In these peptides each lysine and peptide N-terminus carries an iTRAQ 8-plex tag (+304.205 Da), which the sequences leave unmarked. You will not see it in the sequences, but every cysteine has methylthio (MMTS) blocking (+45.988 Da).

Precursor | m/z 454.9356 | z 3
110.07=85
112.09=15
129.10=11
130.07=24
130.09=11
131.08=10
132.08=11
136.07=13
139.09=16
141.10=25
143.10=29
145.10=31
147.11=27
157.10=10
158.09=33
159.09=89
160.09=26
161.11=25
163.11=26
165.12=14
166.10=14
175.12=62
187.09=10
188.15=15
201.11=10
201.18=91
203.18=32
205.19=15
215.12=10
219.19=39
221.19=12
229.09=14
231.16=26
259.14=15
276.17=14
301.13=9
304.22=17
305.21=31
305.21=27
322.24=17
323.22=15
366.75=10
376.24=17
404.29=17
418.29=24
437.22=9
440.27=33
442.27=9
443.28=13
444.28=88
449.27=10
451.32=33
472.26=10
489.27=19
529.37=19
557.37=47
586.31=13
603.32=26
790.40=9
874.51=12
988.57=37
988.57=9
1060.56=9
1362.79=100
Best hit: RIWNNVTR
Match probability: 99%
Modifications: only the fixed ones
Calculated mass: 1361.7835 Da
Share of listed intensity explained: 28%
Protein match: Valine--tRNA ligase (VARS1, P26640)
Location: 182-189
Taxon: Homo sapiens
Stretches of unproven order: I2-W3
Fragment annotation: Imm-R-NH3 112.09, y1-NH3 158.09, Imm-W 159.09, y1 175.12, b1(2+) 231.16, y2-NH3 259.14, y2 276.17, tag ion 305.21, p-NH3(3+) 449.27, y4 489.27, b2-NH3 557.37, y5-NH3 586.31, y5 603.32, b4 874.51, b5 988.57

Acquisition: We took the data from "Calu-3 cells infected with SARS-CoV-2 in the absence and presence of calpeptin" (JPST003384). The sample was prepared from Homo sapiens. Experimental condition: strain: Calu-3; material: cells. Digested with trypsin. Instrument: TripleTOF 5600.